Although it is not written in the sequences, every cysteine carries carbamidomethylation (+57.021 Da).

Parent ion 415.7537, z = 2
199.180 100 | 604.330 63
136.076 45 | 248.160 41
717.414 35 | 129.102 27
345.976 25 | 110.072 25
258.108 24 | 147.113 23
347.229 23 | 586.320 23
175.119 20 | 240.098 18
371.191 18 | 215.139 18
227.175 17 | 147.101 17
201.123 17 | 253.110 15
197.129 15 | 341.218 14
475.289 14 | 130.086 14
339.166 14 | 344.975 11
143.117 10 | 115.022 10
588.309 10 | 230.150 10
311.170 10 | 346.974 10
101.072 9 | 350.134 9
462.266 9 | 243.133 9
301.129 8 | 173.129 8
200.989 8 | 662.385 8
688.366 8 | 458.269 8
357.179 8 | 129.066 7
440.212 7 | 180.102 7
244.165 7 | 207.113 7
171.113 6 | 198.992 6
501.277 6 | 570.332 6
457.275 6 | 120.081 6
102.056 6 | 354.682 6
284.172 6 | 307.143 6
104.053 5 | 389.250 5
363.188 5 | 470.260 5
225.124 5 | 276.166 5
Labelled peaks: {"147.113": "y1 +K", "248.160": "y2 +T", "347.229": "y3 +V", "475.289": "y4 +Q", "604.330": "y5 +E", "717.414": "y6 +L", "227.175": "b2 +LL", "129.102": "y1-H2O", "130.086": "y1-NH3", "230.150": "y2-H2O", "457.275": "y4-H2O", "586.320": "y5-H2O", "199.180": "a2", "339.166": "int. EQV-H2O", "357.179": "int. EQV", "371.191": "int. LEQ", "470.260": "int. LEQV", "101.072": "imm Q", "102.056": "imm E"}
Possible identities:
1. LLEQVTK, confident
Elemental formula: C37H67N9O12
Error: +2.3 ppm
Explained intensity: 48%
Bonds covered: 6 of 6
Source protein: Dynein axonemal heavy chain 7 (CHLRE_05g244250v5, A0A2K3DSC5)
Position in protein: 1331-1337
Neutral mass: 829.493 Da

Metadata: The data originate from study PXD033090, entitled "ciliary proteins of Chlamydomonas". The sample is from Chlamydomonas reinhardtii. Cilia isolated by pH shock deciliation and sucrose gradient; RIPA lysis, acetone precipitation, reduction/alkylation, trypsin digestion in SDC; nano-LC C18 (EASY-nLC1200) on Q Exactive HF-X, DDA top 20 HCD; label-free quantification. Conditions of this sample: strain: 21gr (CC-1690, mt+); genotype: wild type; material: cilia. The digestion used trypsin. MS/MS fragmentation: HCD.